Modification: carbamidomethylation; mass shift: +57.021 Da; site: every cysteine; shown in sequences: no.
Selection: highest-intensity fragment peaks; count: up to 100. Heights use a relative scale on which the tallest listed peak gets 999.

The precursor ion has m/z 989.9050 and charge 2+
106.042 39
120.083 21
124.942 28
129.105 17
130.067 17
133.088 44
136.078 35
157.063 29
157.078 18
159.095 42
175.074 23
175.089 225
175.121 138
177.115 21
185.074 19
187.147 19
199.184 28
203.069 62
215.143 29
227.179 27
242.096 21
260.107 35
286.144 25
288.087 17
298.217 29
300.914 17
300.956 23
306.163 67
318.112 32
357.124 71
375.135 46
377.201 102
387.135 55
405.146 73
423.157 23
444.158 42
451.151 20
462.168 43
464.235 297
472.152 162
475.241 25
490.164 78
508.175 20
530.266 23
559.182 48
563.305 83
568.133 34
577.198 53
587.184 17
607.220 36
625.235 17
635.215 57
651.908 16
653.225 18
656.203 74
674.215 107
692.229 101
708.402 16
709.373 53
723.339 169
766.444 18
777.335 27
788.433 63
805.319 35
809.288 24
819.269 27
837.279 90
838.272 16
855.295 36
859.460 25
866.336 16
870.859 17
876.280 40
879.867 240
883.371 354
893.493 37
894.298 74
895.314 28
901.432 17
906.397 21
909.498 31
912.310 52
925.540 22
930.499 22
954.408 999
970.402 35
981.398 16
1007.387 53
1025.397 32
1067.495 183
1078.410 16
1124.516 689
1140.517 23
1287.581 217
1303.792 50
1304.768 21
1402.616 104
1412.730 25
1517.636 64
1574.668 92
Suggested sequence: SDW(ox)GDDYGIACCVSAMR (strong)
Modifications: oxidation on W3; Theoretical neutral mass: 1977.7655 Da; Precursor mass error: +15.1 ppm; Cleavages seen: 15 of 16; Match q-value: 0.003; Observed mass: 1977.795 Da
Fragment annotation:
* 175.121 = y1 +R
* 306.163 = y2 +M
* 377.201 = y3 +A
* 464.235 = y4 +S
* 563.305 = y5 +V
* 723.339 = y6 +C
* 883.371 = y7 +C
* 954.408 = y8 +A
* 1067.495 = y9 +I
* 1124.516 = y10 +G
* 1287.581 = y11 +Y
* 1402.616 = y12 +D
* 1517.636 = y13 +D
* 1574.668 = y14 +G
* 203.069 = b2 +SD
* 405.146 = b3 +W(ox)
* 462.168 = b4 +G
* 577.198 = b5 +D
* 692.229 = b6 +D
* 855.295 = b7 +Y
* 912.310 = b8 +G
* 1025.397 = b9 +I
* 866.336 = y7-NH3
* 879.867 = y15-H2O 2+
* 387.135 = b3-H2O
* 444.158 = b4-H2O
* 559.182 = b5-H2O
* 674.215 = b6-H2O
* 837.279 = b7-H2O
* 894.298 = b8-H2O
* 1007.387 = b9-H2O
* 175.074 = a2
* 981.398 = p-NH3 2+
* 260.107 = internal W(ox)G
* 288.087 = internal GDD
* 318.112 = internal DW(ox)
* 375.135 = internal DW(ox)G
* 451.151 = internal GDDY
* 490.164 = internal DW(ox)GD
* 136.078 = imm(Y)
* 159.095 = imm(W)

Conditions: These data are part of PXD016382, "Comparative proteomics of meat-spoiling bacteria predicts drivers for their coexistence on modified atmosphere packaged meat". The sample: material: bacterial cells; medium: meat simulation medium; time: exponential growth phase. The proteins were cleaved with trypsin. Fragmentation was carried out by HCD, with Q Exactive HF-X as the instrument.